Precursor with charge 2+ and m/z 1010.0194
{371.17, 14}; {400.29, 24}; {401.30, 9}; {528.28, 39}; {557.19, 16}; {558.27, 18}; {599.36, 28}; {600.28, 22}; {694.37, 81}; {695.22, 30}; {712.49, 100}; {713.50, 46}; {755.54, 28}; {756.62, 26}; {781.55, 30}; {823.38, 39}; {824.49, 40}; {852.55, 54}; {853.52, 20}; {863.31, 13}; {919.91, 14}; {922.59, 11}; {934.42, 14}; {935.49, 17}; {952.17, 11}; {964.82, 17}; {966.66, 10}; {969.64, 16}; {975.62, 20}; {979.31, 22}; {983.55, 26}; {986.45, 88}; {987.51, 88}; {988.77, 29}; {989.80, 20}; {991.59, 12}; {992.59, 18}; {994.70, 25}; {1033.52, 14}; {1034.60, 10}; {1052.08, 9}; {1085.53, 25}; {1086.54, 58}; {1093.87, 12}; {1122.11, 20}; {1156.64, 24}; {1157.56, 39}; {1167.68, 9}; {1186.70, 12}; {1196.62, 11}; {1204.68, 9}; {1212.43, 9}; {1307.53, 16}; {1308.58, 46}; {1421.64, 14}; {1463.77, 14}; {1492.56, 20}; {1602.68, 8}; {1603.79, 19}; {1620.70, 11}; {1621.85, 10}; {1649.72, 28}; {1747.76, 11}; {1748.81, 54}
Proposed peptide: [TMT6plex]-AVQALC[Trioxidation]AVYEHWVPR [strong]
Mods: a TMT 6/10/11-plex tag on the N-terminus and trioxidation on C6; Chemical formula: C88[13C]4H140N23[15N]O25S; Explained intensity: 42%; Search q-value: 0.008; Protein match: UDP-glucose 6-dehydrogenase (UGDH, O60701); Protein positions: 191-205; Measured neutral mass: 2018.024 Da; Order not fixed by the main ion series: A1-V2, P14-R15
What each peak is: 712.49 [b5], 986.45 [y7], 694.37 [y5], 713.50 [b5+i], 1308.58 [b10-NH3], 528.28 [b3], 823.38 [y6], 695.22 [y5+i], 599.36 [b4], 1085.53 [y8], 400.29 [b2], 1156.64 [y9], 1307.53 [y10], 557.19 [y4], 934.42 [b7], 1033.52 [b8], 371.17 [y3], 863.31 [b6], 1196.62 [b9], 1747.76 [b13], 1034.60 [b8+i], 1602.68 [y13-NH3]

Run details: The sample was taken from Homo sapiens. Recorded for this sample: fraction: 17. Proteolytic enzyme: trypsin. Acquired on Orbitrap Fusion Lumos with CID. Fragment tolerance: 0.5 m/z.